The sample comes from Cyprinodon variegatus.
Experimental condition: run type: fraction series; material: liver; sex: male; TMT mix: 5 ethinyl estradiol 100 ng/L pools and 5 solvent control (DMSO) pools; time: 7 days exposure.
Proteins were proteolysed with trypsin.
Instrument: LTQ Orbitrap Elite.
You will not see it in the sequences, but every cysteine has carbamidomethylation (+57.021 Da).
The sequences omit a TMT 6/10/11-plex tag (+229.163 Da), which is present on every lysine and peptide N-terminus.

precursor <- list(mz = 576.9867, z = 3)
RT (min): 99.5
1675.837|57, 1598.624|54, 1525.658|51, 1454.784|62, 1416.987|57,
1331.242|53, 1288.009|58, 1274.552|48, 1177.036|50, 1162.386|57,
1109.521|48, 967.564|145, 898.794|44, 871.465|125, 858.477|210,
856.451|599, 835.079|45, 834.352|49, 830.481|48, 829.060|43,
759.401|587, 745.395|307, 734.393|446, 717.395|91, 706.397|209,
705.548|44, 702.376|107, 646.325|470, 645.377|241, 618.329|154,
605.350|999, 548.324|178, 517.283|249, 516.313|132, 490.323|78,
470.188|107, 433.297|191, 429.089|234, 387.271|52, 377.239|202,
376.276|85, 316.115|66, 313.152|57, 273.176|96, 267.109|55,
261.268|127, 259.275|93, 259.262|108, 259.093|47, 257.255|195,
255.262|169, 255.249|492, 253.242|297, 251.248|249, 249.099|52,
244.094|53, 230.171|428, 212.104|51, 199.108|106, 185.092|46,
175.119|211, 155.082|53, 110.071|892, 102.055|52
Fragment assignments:
imm(E)	102.055
intact tag	230.171
y1	376.276
y2	433.297
b3	517.283
y3	548.324
a4	618.329
y4	645.377
b4	646.325
a5	717.395
b5	745.395
a6	830.481
b6	858.477
y6	871.465
Match: TADEVLPEPDGK
Confidence in the match: 0.99
Molecular formula: C70[13C]8H127N15[15N]2O26
Error: +2.0 ppm
Explained intensity: 26%
From protein: ATPase family AAA domain containing 3A (A0A3Q2EJQ0)
Species: Cyprinodon variegatus
Stretches of unproven order: T1-D3, P7-E8
Likely interfering peptide: FLDEHPGGEEVLR (3+), giving y1 175.119, y3 387.271, b2 490.323, y4 516.313, b3 605.350, y6 702.376, b4 734.393, y7 759.401, y8 856.451